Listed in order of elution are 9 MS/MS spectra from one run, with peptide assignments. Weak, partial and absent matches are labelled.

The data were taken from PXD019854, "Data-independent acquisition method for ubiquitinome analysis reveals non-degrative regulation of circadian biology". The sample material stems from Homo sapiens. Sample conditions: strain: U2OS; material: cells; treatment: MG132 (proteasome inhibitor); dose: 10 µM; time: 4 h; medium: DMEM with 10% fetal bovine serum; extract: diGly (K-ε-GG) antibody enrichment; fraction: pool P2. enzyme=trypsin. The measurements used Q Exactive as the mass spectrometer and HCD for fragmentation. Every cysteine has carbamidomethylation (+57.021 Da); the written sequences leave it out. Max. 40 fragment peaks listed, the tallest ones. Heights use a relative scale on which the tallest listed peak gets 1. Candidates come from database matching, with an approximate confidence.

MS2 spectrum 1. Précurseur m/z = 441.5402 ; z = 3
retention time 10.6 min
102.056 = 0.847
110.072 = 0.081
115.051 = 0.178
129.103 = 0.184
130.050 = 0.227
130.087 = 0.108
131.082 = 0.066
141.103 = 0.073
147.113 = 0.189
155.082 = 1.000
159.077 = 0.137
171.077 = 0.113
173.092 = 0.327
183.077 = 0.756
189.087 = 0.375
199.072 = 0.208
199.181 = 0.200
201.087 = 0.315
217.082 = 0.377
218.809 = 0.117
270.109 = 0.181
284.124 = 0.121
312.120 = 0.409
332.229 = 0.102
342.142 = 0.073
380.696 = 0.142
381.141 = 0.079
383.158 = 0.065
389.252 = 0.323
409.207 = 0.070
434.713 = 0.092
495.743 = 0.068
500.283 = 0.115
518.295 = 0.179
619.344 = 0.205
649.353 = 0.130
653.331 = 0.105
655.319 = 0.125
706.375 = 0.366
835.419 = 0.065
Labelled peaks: 147.113 y1 +K | 389.252 y2 +K(+114.04) | 518.295 y3 +E | 619.344 y4 +T | 706.375 y5 +S | 835.419 y6 +E | 201.087 b2 +EA | 129.103 y1-H2O | 130.087 y1-NH3 | 500.283 y3-H2O | 409.207 y6-H2O++ | 183.077 b2-H2O | 312.120 b3-H2O | 383.158 b4-H2O | 102.056 a1 | 173.092 a2 | 131.082 int(AS-CO) | 159.077 int(AS) | 171.077 int(ST-H2O) | 189.087 int(ST) | 199.072 int(SE-H2O) | 217.082 int(SE)
Ranking: {"EAEASESTEK(+114.04)K": "99%"}
Monoisotopic mass: 1321.5998 Da | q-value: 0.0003 | Species: Homo sapiens

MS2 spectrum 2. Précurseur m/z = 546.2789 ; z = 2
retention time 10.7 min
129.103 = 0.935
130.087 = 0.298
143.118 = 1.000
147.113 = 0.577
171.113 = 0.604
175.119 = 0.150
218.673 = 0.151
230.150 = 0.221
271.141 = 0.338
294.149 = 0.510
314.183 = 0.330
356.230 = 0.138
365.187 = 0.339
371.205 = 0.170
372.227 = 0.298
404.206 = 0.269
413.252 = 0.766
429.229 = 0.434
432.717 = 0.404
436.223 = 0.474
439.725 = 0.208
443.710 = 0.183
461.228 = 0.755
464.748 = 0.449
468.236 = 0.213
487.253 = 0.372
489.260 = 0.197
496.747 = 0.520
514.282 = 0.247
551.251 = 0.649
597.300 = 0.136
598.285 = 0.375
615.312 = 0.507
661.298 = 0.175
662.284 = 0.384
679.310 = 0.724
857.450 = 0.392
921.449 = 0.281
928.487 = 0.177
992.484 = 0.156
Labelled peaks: 147.113 y1 +K | 294.149 y2 +M(+15.99) | 365.187 y3 +A | 436.223 y4 +A | 551.251 y5 +D | 679.310 y6 +Q | 921.449 y7 +K(+114.04) | 461.228 y7++ | 992.484 y8 +A | 496.747 y8++ | 171.113 b2 +VA | 413.252 b3 +K(+114.04) | 129.103 y1-H2O | 130.087 y1-NH3 | 230.150 y2-CH4SO | 372.227 y4-CH4SO | 487.253 y5-CH4SO | 615.312 y6-CH4SO | 661.298 y6-H2O | 662.284 y6-NH3 | 857.450 y7-CH4SO | 429.229 y7-CH4SO++ | 928.487 y8-CH4SO | 464.748 y8-CH4SO++ | 143.118 a2 | 514.282 p-CH4SO++ | 314.183 int(AK(+114.04)) | 371.205 int(K(+114.04)Q)
Ranking: {"VAK(+114.04)QDAAM(+15.99)K": "99%"}
Monoisotopic mass: 1090.5441 Da | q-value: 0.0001 | Species: Homo sapiens

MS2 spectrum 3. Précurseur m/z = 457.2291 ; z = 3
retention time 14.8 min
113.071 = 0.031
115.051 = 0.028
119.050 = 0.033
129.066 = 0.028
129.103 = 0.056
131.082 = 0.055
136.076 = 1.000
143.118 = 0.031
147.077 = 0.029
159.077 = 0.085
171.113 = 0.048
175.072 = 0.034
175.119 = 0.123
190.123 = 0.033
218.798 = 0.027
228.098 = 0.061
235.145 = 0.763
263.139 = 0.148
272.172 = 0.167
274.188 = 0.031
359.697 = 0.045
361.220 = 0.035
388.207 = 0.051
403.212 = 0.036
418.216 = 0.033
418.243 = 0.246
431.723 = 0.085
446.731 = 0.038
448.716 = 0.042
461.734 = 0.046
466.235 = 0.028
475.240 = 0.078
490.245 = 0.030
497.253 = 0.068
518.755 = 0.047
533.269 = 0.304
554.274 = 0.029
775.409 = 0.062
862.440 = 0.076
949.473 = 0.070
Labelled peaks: 175.119 y1 +R | 274.188 y2 +V | 361.220 y3 +S | 418.243 y4 +G | 533.269 y5 +D | 775.409 y6 +K(+114.04) | 388.207 y6++ | 862.440 y7 +S | 431.723 y7++ | 949.473 y8 +S | 475.240 y8++ | 518.755 y9++ +S | 554.274 y10++ +A | 263.139 b2 +YV | 466.235 y8-H2O++ | 235.145 a2 | 131.082 int(AS-CO) | 143.118 int(VA-CO) | 147.077 int(SS-CO) | 159.077 int(AS) | 171.113 int(VA) | 175.072 int(SS) | 136.076 imm(Y)
Ranking: {"YVASSSK(+114.04)DGSVR": "99%"}
Monoisotopic mass: 1368.6634 Da | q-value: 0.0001 | Species: Homo sapiens

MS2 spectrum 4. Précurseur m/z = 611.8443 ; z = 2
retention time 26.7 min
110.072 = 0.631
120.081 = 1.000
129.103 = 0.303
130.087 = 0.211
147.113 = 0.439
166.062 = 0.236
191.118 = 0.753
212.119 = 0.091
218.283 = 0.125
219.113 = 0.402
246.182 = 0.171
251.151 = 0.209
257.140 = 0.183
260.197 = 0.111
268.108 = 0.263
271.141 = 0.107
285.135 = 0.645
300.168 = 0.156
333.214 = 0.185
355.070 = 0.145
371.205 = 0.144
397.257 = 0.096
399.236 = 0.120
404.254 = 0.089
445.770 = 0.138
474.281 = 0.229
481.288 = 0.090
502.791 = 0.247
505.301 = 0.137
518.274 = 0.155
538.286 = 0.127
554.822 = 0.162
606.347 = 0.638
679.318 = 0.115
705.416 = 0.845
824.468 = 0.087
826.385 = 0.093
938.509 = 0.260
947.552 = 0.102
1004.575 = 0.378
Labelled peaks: 147.113 y1 +K | 246.182 y2 +V | 333.214 y3 +S | 404.254 y4 +A | 505.301 y5 +T | 606.347 y6 +T | 705.416 y7 +V | 947.552 y8 +K(+114.04) | 474.281 y8++ | 1004.575 y9 +G | 502.791 y9++ | 219.113 b2 +FA | 518.274 b4 +GK(+114.04) | 129.103 y1-H2O | 130.087 y1-NH3 | 300.168 b5-H2O++ | 191.118 a2 | 371.205 int(AGK(+114.04)) | 399.236 int(GK(+114.04)V) | 120.081 imm(F)
Ranking: {"FAGK(+114.04)VTTASVK": "99%"}
Monoisotopic mass: 1221.6717 Da | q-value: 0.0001 | Species: Homo sapiens
Likely also present: FHNELNAHIK, charge 2, m/z 611.82; its peaks: 260.197 y2 | 285.135 b2 | 397.257 y3 | 824.468 y7 | 826.385 b7 | 938.509 y8

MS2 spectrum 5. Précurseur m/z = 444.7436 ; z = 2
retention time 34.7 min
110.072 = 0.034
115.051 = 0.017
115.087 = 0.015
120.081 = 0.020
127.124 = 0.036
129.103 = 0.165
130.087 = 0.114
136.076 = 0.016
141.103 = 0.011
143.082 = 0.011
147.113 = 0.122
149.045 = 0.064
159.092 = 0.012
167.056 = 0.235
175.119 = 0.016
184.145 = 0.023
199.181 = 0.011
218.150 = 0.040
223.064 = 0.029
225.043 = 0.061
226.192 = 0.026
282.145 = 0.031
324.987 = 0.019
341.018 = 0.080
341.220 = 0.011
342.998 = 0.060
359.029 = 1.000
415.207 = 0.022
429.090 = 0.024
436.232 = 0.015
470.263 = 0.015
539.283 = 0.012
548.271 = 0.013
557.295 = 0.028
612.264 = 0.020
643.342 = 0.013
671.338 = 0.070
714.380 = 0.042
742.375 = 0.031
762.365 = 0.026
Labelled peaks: 147.113 y1 +K | 218.150 y2 +A | 671.338 b6 | 742.375 b7 +A | 129.103 y1-H2O | 130.087 y1-NH3 | 643.342 y6-H2O | 714.380 a7 | 436.232 p-NH3++
Ranking: {"NIQDSIAK": "35%", "NLSLENAK": "25%", "none of these": "40%"}

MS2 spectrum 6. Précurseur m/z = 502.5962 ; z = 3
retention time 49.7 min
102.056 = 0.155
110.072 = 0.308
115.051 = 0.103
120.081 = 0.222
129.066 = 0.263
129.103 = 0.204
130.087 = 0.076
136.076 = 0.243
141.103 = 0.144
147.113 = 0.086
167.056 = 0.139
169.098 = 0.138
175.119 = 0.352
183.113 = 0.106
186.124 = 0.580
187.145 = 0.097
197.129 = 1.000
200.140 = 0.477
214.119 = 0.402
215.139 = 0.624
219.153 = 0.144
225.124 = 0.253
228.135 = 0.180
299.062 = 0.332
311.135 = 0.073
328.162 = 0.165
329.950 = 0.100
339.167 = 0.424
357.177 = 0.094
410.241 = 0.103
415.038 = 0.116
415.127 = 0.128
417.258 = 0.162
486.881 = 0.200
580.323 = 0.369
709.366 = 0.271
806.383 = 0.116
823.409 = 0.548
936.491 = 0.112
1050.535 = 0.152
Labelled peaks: 175.119 y1 +R | 417.258 y2 +K(+114.04) | 580.323 y3 +Y | 709.366 y4 +E | 823.409 y5 +N | 936.491 y6 +I | 1050.535 y7 +N | 357.177 b3 +EIN | 806.383 y5-NH3 | 225.124 b2-H2O | 339.167 b3-H2O | 102.056 a1 | 215.139 a2 | 328.162 int(NVN) | 136.076 imm(Y)
Ranking: {"EINVNINEYK(+114.04)R": "99%"}
Monoisotopic mass: 1504.7634 Da | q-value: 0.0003 | Species: Homo sapiens

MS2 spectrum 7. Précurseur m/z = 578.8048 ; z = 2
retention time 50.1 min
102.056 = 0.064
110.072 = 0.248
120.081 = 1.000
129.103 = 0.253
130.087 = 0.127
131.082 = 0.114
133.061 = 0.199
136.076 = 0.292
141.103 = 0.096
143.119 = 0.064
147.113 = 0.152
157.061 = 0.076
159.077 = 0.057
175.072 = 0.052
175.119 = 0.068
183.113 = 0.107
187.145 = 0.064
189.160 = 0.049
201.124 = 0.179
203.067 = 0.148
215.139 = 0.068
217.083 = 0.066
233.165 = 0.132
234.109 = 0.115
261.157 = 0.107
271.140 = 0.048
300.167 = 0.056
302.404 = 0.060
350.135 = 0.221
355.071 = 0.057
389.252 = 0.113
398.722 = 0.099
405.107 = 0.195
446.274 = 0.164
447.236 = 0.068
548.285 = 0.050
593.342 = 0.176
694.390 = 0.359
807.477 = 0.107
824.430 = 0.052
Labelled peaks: 147.113 y1 +K | 389.252 y2 +K(+114.04) | 446.274 y3 +G | 593.342 y4 +F | 694.390 y5 +T | 807.477 y6 +I | 203.067 b2 +SD | 350.135 b3 +F | 129.103 y1-H2O | 130.087 y1-NH3 | 175.072 a2 | 187.145 int(IT-CO) | 215.139 int(IT) | 300.167 int(GK(+114.04)) | 447.236 int(FGK(+114.04)) | 548.285 int(TFGK(+114.04)) | 120.081 imm(F)
Ranking: {"SDFITFGK(+114.04)K": "99%"}
Monoisotopic mass: 1155.5924 Da | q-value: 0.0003

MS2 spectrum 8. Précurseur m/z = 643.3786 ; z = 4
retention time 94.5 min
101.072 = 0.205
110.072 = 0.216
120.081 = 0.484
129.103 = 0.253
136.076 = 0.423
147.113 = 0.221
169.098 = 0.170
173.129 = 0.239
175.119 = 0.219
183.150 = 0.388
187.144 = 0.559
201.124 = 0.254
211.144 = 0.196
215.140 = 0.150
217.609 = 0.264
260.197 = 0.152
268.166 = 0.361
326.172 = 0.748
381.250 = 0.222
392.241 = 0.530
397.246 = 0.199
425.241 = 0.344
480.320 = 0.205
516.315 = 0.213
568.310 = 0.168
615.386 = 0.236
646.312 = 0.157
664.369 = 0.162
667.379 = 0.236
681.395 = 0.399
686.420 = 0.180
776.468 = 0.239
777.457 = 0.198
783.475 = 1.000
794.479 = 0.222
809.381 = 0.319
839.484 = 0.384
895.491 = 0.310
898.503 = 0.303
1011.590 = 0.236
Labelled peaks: 147.113 y1 +K | 260.197 y2 +L | 516.315 y4 +QQ | 615.386 y5 +V | 686.420 y6 +A | 783.475 y7 +P | 392.241 y7++ | 898.503 y8 +D | 1011.590 y9 +L | 839.484 y14++ | 201.124 b2 +VT | 568.310 b6 | 681.395 b7 +L | 794.479 b8 +L | 129.103 y1-H2O | 664.369 b7-NH3 | 776.468 b8-H2O | 777.457 b8-NH3 | 173.129 a2 | 169.098 int(PA) | 183.150 int(PL-CO) | 211.144 int(PL) | 268.166 int(PGL) | 326.172 int(PLD) | 381.250 int(PGLL) | 425.241 int(VPLD) | 480.320 int(PGLLV) | 667.379 int(PLDVK(+114.04)) | 101.072 imm(Q)
Ranking: {"VTVNPGLLVPLDVK(+114.04)LDPAVQQLK": "99%"}
Monoisotopic mass: 2569.4843 Da | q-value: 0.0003 | Species: Homo sapiens

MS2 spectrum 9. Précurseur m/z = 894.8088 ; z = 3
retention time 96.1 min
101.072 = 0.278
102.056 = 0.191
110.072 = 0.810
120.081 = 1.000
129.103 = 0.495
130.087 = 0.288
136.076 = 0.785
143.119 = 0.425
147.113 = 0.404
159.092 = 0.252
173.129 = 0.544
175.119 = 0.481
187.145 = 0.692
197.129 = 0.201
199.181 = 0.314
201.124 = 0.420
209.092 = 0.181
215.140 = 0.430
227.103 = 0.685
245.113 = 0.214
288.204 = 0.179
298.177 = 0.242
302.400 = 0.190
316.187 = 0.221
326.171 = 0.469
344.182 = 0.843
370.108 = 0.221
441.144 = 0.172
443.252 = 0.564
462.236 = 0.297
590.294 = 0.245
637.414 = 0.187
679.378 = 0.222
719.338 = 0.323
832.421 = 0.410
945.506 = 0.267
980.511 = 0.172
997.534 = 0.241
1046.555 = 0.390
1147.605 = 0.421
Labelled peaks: 147.113 y1 +K | 462.236 y3 +WE | 590.294 y4 +Q | 719.338 y5 +E | 832.421 y6 +L | 945.506 y7 +L | 1046.555 y8 +T | 1147.605 y9 +T | 245.113 b2 +(+42.01)-TT | 344.182 b3 +V | 443.252 b4 +V | 679.378 b6 +VH | 980.511 b9 +VDS | 129.103 y1-H2O | 130.087 y1-NH3 | 227.103 b2-H2O | 326.171 b3-H2O | 316.187 a3 | 173.129 int(TV-CO) | 187.145 int(LT-CO) | 197.129 int(LT-H2O) | 201.124 int(TV) | 215.140 int(LT) | 101.072 imm(Q) | 102.056 imm(E) | 110.072 imm(H) | 159.092 imm(W)
Ranking: {"(+42.01)-TTVVVHVDSK(+114.04)AELTTLLEQWEK": "99%"}
Monoisotopic mass: 2681.3912 Da | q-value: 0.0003 | Species: Homo sapiens